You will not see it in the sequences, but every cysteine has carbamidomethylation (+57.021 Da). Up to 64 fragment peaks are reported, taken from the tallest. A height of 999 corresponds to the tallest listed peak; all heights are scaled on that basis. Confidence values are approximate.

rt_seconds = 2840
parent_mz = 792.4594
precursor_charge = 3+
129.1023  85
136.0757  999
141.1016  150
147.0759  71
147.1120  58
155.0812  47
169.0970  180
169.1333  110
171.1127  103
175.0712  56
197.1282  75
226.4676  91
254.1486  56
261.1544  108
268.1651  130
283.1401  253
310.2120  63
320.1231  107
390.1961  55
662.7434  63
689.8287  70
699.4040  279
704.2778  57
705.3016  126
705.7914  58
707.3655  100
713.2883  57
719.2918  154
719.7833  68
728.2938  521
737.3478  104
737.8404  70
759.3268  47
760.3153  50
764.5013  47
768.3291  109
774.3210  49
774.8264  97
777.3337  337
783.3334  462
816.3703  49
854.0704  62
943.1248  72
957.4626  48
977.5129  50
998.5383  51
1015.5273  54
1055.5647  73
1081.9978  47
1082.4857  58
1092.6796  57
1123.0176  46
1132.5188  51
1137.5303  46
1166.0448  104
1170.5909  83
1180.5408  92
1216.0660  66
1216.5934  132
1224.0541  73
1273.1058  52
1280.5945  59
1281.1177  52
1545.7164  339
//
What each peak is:
- y1, 147.1120
- y7, 699.4040
- y10, 998.5383
- y11, 1055.5647
- y12, 1170.5909
- b2, 171.1127
- b11, 1092.6796
- y1-H2O, 129.1023
Interpretation: VALSAPLKQIALN(deam)GGLEPGVVAEK
Est. probability: 0.75
Alternative assignments: -

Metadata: Recorded for this sample: organism: Mycobacterium smegmatis; material: cell lysate immunoprecipitate; treatment: anti-FLAG pull-down; time: 12 h growth. Protein digestion was performed with trypsin. Fragmentation was carried out by HCD, with orbitrap as the instrument.